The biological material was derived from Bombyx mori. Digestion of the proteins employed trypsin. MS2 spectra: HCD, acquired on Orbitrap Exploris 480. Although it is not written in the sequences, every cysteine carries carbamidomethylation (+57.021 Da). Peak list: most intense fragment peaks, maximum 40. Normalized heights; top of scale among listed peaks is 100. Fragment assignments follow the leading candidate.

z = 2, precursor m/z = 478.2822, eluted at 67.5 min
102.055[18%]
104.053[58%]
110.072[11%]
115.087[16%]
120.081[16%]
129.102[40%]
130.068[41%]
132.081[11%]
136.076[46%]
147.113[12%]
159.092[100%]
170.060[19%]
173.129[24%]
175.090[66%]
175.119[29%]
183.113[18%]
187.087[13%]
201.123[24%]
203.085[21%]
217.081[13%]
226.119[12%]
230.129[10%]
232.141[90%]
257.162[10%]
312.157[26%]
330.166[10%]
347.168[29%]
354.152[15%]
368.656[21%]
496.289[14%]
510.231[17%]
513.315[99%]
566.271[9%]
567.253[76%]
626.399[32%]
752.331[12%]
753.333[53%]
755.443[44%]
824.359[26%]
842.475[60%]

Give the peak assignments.
175.12	y1+ +R
513.32	y4+ +PQI
257.16	y4++
626.40	y5+ +L
755.44	y6+ +E
842.48	y7+ +S
201.12	b2+ +LS
330.17	b3+ +E
496.29	y4-NH3+
183.11	b2-H2O+
312.16	b3-H2O+
173.13	a2+
102.06	E immonium

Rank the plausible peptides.
* LSELPQIR (firm)

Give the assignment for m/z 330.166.
Identity of m/z 330.166: b3+ - the first 3 residues (LSE), charge 1+.